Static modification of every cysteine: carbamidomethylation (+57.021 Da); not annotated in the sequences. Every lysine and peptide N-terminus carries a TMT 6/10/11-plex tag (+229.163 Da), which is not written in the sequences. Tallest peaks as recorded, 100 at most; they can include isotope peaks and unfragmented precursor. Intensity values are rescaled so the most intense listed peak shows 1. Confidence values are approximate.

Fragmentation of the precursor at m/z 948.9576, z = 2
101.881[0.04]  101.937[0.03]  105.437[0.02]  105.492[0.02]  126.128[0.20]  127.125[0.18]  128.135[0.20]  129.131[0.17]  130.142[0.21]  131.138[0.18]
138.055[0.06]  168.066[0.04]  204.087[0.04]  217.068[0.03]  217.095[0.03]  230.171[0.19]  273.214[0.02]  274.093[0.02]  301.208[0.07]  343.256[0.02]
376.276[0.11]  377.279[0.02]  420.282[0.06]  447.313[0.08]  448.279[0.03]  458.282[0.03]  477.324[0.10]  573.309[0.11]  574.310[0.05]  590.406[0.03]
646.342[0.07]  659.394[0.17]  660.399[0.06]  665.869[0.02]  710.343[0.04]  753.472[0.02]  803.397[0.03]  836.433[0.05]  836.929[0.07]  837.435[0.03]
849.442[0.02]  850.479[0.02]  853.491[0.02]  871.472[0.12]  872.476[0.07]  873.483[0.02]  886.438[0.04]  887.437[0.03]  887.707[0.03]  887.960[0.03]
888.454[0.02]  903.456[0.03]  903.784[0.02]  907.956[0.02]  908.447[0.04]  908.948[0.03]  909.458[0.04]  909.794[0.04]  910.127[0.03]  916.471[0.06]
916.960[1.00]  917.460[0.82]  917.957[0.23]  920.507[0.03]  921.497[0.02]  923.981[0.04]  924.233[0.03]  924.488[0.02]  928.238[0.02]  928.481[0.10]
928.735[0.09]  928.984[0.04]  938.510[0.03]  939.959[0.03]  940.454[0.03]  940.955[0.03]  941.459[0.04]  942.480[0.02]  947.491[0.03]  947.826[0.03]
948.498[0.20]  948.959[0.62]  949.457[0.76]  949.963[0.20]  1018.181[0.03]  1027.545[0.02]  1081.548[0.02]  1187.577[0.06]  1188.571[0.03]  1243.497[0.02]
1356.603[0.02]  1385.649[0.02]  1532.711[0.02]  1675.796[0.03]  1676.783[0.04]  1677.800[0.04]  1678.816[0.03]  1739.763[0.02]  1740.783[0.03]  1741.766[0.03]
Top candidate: AFM[+15.9949]DCCNYITK
Posterior probability: 0.90
Modifications: oxidation on M3 | Elemental formula: C76[13C]8H131N17[15N]2O24S3 | Theoretical neutral mass: 1895.8986 Da | Precursor error: +1.1 ppm | Matched intensity: 68% | Backbone bonds with an ion: 8 of 10 | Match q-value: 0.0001 | Protein's organism: Rattus norvegicus | Precursor neutral mass: 1895.901 Da | Stretches of unproven order: M3-D4, C6-N7
Peak annotations: 916.96 [precursor-CH4SO++] | 917.46 [precursor-CH4SO++ iso1] | 949.46 [precursor++ iso1] | 948.96 [precursor++] | 917.96 [precursor-CH4SO++ iso2] | 130.14 [reporter ion] | 128.14 [reporter ion] | 949.96 [precursor++ iso2] | 126.13 [reporter ion] | 230.17 [cleaved tag] | 131.14 [reporter ion] | 127.13 [reporter ion] | 129.13 [reporter ion] | 376.28 [y1+] | 477.32 [y2+] | 646.34 [b4-CH4SO+] | 301.21 [b1+] | 420.28 [a2+] | 1187.58 [y7+] | 941.46 [precursor-H2O++ iso3] | 710.34 [b4+] | 940.45 [precursor-H2O++ iso1] | 448.28 [b2+] | 939.96 [precursor-H2O++] | 590.41 [y3+] | 1188.57 [y7+ iso1] | 940.96 [precursor-H2O++ iso2] | 273.21 [a1+] | 753.47 [y4+] | 1027.55 [y6+] | 1532.71 [y10-CH4SO+] | 1356.60 [b9-CH4SO+] | 1385.65 [y9-CH4SO+] | 377.28 [y1+ iso1]

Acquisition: The sample originates from Rattus norvegicus. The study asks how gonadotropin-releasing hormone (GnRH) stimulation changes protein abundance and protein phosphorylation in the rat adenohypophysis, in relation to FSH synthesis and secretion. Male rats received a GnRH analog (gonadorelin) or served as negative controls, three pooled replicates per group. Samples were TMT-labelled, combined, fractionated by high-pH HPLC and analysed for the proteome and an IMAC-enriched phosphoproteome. Experimental condition: material: adenohypophysis; multiplexed conditions: negative control and GnRH (gonadorelin) treated. The digesting enzyme was trypsin. The measurements used Q Exactive HF as the mass spectrometer and HCD for fragmentation.